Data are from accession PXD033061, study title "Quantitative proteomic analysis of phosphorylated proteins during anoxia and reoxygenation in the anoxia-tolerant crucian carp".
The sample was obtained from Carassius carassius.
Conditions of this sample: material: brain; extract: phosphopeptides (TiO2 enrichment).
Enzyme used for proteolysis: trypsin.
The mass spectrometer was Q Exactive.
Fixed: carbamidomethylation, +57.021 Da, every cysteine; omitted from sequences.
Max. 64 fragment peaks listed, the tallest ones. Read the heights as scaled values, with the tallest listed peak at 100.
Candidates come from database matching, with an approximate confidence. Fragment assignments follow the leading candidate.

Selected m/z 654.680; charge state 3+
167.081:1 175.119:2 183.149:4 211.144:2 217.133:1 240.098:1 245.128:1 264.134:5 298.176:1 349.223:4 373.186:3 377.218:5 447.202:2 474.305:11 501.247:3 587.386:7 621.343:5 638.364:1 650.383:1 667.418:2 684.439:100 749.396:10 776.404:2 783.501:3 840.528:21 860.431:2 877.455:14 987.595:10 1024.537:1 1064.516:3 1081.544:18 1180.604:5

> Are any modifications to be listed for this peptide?
Yes, phosphorylation on S1.

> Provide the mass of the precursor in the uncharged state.
It comes to 1961.018 Da, via (m/z − 1.00728) × 3.

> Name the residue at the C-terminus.
Arginine (R)

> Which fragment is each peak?
* 175.119 = y1
* 474.305 = y4
* 587.386 = y5
* 684.439 = y6
* 783.501 = y7
* 840.528 = y8
* 987.595 = y9
* 667.418 = y6-NH3
* 167.081 = b2-H3PO4
* 264.134 = b3-H3PO4
* 377.218 = b4-H3PO4
* 621.343 = b6-H3PO4
* 749.396 = b7-H3PO4
* 877.455 = b8-H3PO4
* 1081.544 = b10-H3PO4
* 1180.604 = b11-H3PO4
* 183.149 = PL-CO internal
* 211.144 = PL internal
* 217.133 = PF-CO internal
* 245.128 = PF internal
* 298.176 = PLS internal
* 373.186 = PFQ internal
* 501.247 = PFQQ internal

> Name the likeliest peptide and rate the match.
S[Phospho]PPLPFQQFGVPLSVLR 99%

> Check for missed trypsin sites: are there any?
None.